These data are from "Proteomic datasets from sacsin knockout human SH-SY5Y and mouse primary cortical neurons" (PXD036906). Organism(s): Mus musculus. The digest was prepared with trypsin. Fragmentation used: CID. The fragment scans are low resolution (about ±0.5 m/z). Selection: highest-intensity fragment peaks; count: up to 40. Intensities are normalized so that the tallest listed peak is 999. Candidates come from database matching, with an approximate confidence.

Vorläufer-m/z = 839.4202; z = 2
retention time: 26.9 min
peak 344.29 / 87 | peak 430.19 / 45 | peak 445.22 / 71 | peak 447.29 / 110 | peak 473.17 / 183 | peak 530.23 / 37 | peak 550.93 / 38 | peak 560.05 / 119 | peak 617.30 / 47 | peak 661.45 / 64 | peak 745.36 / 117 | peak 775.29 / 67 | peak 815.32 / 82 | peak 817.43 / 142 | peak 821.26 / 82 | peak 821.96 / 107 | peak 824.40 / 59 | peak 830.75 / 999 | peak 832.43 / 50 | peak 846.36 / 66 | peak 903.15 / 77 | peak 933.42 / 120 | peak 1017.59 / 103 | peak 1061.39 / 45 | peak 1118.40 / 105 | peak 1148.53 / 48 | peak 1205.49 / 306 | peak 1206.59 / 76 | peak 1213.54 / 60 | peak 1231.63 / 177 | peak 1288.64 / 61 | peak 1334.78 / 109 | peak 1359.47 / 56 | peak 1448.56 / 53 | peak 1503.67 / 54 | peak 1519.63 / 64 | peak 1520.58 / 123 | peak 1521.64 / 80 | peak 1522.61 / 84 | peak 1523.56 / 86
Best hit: [TMT6plex]-NEGSQSANTIGAGSR
Match confidence: almost certain
Chemical formula: C63[13C]4H113N22[15N]O27
Monoisotopic mass: 1676.8281 Da
Bond coverage: 13 of 14
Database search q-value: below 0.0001
Protein match: CLIP associating protein 2 (Clasp2, Q08EB5)
Position in protein: 470-484
Measured neutral mass: 1676.826 Da
Explained peaks:
peak 344.29 / 87 b1 | peak 430.19 / 45 y5-NH3 | peak 445.22 / 71 a2 | peak 447.29 / 110 y5 | peak 473.17 / 183 b2 | peak 530.23 / 37 b3 | peak 550.93 / 38 ? | peak 560.05 / 119 y6 | peak 617.30 / 47 b4 | peak 661.45 / 64 y7 | peak 745.36 / 117 b5 | peak 775.29 / 67 y8 | peak 815.32 / 82 b6-NH3 | peak 817.43 / 142 ? | peak 821.26 / 82 ? | peak 821.96 / 107 ? | peak 824.40 / 59 ? | peak 830.75 / 999 prec-H2O++ | peak 832.43 / 50 b6 | peak 846.36 / 66 y9 | peak 903.15 / 77 b7 | peak 933.42 / 120 y10 | peak 1017.59 / 103 b8 | peak 1061.39 / 45 y11 | peak 1118.40 / 105 b9 | peak 1148.53 / 48 y12 | peak 1205.49 / 306 y13 | peak 1206.59 / 76 y13 iso1 | peak 1213.54 / 60 b10-H2O | peak 1231.63 / 177 b10 | peak 1288.64 / 61 b11 | peak 1334.78 / 109 y14 | peak 1359.47 / 56 b12 | peak 1448.56 / 53 ? | peak 1503.67 / 54 b14 | peak 1519.63 / 64 ? | peak 1520.58 / 123 ? | peak 1521.64 / 80 ? | peak 1522.61 / 84 ? | peak 1523.56 / 86 ?